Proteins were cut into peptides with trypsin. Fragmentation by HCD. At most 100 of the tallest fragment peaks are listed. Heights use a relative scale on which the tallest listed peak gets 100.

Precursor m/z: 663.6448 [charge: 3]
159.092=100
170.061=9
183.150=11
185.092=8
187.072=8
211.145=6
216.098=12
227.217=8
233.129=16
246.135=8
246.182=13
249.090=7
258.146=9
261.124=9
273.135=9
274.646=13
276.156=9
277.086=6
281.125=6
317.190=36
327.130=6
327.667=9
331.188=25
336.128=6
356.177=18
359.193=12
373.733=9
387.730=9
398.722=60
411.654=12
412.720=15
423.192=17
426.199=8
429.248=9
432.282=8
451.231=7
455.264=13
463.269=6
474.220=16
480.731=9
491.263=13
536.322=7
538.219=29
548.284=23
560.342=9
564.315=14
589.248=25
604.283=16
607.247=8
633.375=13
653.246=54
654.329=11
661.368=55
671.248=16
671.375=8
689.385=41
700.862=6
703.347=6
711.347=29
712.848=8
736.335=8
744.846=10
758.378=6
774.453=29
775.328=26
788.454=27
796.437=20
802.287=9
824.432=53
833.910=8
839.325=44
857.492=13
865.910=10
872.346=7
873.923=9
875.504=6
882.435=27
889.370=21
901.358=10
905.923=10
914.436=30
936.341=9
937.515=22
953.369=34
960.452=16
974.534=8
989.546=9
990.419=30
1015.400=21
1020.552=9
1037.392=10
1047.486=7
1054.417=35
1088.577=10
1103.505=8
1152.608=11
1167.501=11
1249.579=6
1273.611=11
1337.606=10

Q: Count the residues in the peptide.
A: Number of residues: 16.

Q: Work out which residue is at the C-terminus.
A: It is lysine (K).

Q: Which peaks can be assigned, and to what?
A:
m/z 159.092: imm W
m/z 246.182: y2
m/z 249.090: a2
m/z 277.086: b2
m/z 336.128: b5++
m/z 432.282: y4
m/z 560.342: y5
m/z 607.247: b5-CH4SO
m/z 671.248: b5
m/z 671.375: y6-H2O
m/z 689.385: y6
m/z 788.454: y7
m/z 802.287: b6
m/z 901.358: b7
m/z 974.534: y8
m/z 1015.400: b8
m/z 1088.577: y9

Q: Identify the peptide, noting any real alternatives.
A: M[Oxidation]EQEHMVNWVEQSVVK [0.99]